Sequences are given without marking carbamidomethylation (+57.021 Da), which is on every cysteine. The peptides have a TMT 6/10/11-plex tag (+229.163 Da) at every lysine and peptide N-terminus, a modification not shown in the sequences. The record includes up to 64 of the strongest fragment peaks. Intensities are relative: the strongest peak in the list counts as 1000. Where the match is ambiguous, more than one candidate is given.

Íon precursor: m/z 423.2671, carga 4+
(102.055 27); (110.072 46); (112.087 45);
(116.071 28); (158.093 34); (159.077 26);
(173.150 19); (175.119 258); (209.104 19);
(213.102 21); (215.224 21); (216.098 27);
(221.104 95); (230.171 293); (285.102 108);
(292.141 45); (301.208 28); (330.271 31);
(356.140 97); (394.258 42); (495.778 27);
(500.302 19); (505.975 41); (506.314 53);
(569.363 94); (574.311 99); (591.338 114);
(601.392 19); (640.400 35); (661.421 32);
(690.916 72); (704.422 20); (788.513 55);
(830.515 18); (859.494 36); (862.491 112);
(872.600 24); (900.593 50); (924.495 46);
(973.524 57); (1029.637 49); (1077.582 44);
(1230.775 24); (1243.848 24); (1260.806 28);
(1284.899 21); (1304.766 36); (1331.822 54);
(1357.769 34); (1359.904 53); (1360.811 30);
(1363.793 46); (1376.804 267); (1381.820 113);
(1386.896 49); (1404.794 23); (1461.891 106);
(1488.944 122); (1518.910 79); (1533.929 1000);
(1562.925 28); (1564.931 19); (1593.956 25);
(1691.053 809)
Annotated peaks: 102.055 is immonium E; 112.087 is immonium R-NH3; 158.093 is y1-NH3; 175.119 is y1; 230.171 is whole tag; 301.208 is b1; 394.258 is b3++; 506.314 is b5-H2O++; 661.421 is y3; 872.600 is a4; 900.593 is b4; 1029.637 is b5; 1260.806 is y6; 1386.896 is b6
Sequence: AEKLEKER 90%
Elemental formula: C66[13C]12H135N16[15N]3O21
Precursor mass error: -0.0 ppm
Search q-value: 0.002
Source protein: Protein SCO1 homolog, mitochondrial (SCO1, O75880)
Protein positions: 120-127

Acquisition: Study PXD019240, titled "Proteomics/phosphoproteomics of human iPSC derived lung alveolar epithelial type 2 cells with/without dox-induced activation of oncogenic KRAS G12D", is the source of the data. Sample from Homo sapiens. Experimental condition: strain: iPSC line with NKX2-1 GFP and SFTPC tdTomato reporters; material: iPSC-derived alveolar epithelial type 2 cells; genotype: doxycycline-inducible KRAS G12D in AAVS1; extract: whole proteome; tmt mix: doxycycline vs vehicle. The digesting enzyme was trypsin. MS instrument: Q Exactive HF-X. Multiply charged fragments may be listed at their singly charged m/z, since the data were charge-deconvoluted.